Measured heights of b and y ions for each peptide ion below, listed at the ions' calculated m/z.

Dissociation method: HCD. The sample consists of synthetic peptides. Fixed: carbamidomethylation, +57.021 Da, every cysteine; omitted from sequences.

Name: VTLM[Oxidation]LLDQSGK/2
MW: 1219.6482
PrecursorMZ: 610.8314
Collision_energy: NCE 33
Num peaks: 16
147.113 24 y1
201.123 44 b2
204.134 15 y2
291.166 23 y3
314.207 21 b3
419.225 26 y4
454.231 13 y8²⁺
461.243 11 b4
510.773 16 y9²⁺
534.252 55 y5
561.297 5 y10²⁺
574.327 4 b5
647.336 71 y6
760.420 100 y7
907.455 62 y8
1121.587 13 y10

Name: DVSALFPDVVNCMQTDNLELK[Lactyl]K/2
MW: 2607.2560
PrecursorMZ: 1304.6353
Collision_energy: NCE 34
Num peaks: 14
147.113 47 y1
215.103 72 b2
302.135 34 b3
347.229 75 y2
373.172 100 b4
460.313 73 y3
486.256 68 b5
589.356 61 y4
633.324 40 b6
702.440 26 y5
931.509 47 y7
1032.557 38 y8
1160.616 22 y9
1291.656 36 y10

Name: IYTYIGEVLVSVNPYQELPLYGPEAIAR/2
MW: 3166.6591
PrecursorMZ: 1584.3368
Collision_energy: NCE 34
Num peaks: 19
175.119 11 y1
246.156 7 y2
277.155 14 b2
378.202 19 b3
430.277 6 y4
541.266 12 b4
654.350 5 b5
656.373 16 y6
713.394 41 y7
840.414 9 b7
876.457 12 y8
939.482 23 b8
1052.566 9 b9
1086.594 100 y10
1199.678 23 y11
1328.721 10 y12
1716.896 40 y15
1830.938 24 y16
1930.007 6 y17

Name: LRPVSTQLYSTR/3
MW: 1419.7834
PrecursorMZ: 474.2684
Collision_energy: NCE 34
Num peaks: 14
175.119 75 y1
263.635 5 y4²⁺
270.192 13 b2
276.167 11 y2
363.199 58 y3
391.730 4 b7²⁺
466.314 39 b4
526.262 100 y4
553.346 25 b5
639.346 69 y5
654.393 27 b6
767.405 15 y6
782.452 47 b7
895.536 11 b8

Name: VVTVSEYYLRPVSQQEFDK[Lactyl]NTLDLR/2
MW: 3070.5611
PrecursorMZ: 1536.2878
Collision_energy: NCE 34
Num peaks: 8
175.119 25 y1
199.144 4 b2
288.203 100 y2
300.192 4 b3
731.405 4 y6
931.521 30 y7
1210.647 5 b10
1861.929 6 y15

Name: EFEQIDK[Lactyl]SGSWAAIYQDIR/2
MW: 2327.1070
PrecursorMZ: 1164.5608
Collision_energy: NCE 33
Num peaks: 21
175.119 26 y1
277.118 34 b2
288.203 100 y2
403.230 13 y3
406.161 12 b3
531.289 13 y4
534.219 17 b4
647.304 7 b5
694.352 65 y5
762.330 5 b6
807.436 25 y6
878.473 45 y7
949.510 35 y8
1135.589 30 y9
1222.621 15 y10
1279.643 53 y11
1366.675 70 y12
1521.686 4 b13
1566.791 23 y13
1681.818 39 y14
1794.902 11 y15